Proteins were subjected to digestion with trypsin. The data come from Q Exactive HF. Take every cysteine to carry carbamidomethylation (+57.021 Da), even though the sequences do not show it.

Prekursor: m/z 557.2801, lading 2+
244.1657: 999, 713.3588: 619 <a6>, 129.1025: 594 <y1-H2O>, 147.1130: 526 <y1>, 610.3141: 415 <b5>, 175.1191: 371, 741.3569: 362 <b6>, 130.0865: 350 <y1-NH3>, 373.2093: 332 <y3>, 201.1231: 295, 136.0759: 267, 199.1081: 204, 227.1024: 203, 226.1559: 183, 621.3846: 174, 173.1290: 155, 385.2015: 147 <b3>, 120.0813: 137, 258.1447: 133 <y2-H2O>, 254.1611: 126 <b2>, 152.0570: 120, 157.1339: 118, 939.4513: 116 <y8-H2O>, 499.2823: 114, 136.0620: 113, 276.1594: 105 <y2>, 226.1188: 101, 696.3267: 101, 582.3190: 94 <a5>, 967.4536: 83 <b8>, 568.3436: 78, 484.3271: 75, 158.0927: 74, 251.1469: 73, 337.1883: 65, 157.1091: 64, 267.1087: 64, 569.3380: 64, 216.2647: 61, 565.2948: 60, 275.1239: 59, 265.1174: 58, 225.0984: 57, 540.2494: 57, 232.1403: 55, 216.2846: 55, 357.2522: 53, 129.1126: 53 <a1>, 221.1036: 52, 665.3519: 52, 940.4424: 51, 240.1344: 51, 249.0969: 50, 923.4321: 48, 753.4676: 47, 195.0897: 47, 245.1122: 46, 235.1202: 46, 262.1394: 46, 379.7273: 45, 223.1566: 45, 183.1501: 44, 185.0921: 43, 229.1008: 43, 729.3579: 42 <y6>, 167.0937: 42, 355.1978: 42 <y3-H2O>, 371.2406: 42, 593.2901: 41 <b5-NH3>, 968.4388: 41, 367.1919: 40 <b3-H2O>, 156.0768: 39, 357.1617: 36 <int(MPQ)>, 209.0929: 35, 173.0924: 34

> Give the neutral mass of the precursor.
1112.546 Da = 2 × (m/z − 1.00728).

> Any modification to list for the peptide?
None.

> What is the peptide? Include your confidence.
- RPMPQMPEK, firm, 99%